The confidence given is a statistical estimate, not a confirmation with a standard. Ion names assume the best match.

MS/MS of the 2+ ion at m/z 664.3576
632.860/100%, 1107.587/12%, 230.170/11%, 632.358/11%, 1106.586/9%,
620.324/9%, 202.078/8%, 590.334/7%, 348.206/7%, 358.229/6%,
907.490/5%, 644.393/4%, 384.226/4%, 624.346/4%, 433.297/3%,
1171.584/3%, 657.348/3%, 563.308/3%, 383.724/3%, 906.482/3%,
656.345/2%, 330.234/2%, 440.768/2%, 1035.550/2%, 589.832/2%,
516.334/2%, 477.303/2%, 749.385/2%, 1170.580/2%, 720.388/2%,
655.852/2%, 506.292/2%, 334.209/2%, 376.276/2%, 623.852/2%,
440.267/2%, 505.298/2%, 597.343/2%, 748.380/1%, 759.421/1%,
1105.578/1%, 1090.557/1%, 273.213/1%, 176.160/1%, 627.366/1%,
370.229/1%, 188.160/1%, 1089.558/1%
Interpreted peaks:
y(1) +K[+229.1629]	376.276
y(2) +G	433.297
b(1) +[+229.1629]-Q	358.229
b(2) +F	505.298
b(3) +D	620.324
b(4) +Q	748.380
y(3)-CH4SO	516.334
y(3)-NH3	563.308
y(4)-CH4SO	644.393
y(5)-CH4SO	759.421
y(6)-CH4SO	906.482
a(1)	330.234
a(2)	477.303
a(4)	720.388
prec-CH4SO++	632.358
tag ion	230.170
Interpretation: [+229.1629]-QFDQM[+15.9949]GK[+229.1629], 0.90
Elemental formula: C52[13C]8H96N12[15N]2O17S | Share of listed intensity explained: 25% | Bonds covered: 6 of 6 | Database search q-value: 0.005 | Precursor neutral mass: 1326.701 Da | Order not shown by the fragments: none

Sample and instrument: The sample originates from Chryseobacterium sp. P567. Proteolysis was carried out with trypsin. Precursors were fragmented using HCD; instrument: Orbitrap Exploris 480.